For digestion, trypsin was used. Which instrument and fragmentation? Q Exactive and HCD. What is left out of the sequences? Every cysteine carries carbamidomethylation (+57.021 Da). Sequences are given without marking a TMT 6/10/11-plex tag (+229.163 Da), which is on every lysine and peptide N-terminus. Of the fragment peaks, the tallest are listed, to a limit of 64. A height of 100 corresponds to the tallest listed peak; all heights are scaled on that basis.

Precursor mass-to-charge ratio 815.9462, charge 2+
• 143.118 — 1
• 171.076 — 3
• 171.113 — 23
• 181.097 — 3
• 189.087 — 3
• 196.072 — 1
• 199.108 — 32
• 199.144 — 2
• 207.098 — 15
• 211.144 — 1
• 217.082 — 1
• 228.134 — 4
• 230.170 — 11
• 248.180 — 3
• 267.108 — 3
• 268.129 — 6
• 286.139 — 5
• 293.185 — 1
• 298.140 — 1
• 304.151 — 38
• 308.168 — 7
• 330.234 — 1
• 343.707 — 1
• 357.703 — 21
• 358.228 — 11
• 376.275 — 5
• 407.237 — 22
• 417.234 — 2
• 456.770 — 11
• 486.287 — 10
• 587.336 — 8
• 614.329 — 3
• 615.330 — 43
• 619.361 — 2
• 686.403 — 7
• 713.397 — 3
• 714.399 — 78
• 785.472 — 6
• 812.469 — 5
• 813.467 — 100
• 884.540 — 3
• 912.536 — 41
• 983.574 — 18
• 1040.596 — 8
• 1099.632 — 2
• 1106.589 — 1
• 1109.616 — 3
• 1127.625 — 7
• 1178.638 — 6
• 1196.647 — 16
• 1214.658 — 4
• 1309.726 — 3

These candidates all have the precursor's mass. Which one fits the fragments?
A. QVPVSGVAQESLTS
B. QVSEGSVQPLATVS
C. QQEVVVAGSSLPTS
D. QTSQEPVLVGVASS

Answer: C (QQEVVVAGSSLPTS). The b and y ion matches total 2 for A, 2 for B, 13 for C and 1 for D.

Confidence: secure, 99%
Peaks accounted for:
ion	m/z
VA-CO internal	143.118
VA internal	171.113
PT-H2O internal	181.097
y2-H2O	189.087
PT internal	199.108
VV internal	199.144
y2	207.098
LP internal	211.144
VAG internal	228.134
tag ion	230.170
y3-H2O	286.139
y3	304.151
a1	330.234
b1	358.228
y4	417.234
b2	486.287
a3	587.336
b3	615.330
a4	686.403
b4	714.399
a5	785.472
b5	813.467
a6	884.540
b6	912.536
b7	983.574
b8	1040.596
a9	1099.632
b9-H2O	1109.616
b9	1127.625
b10-H2O	1196.647
b10	1214.658
b11-H2O	1309.726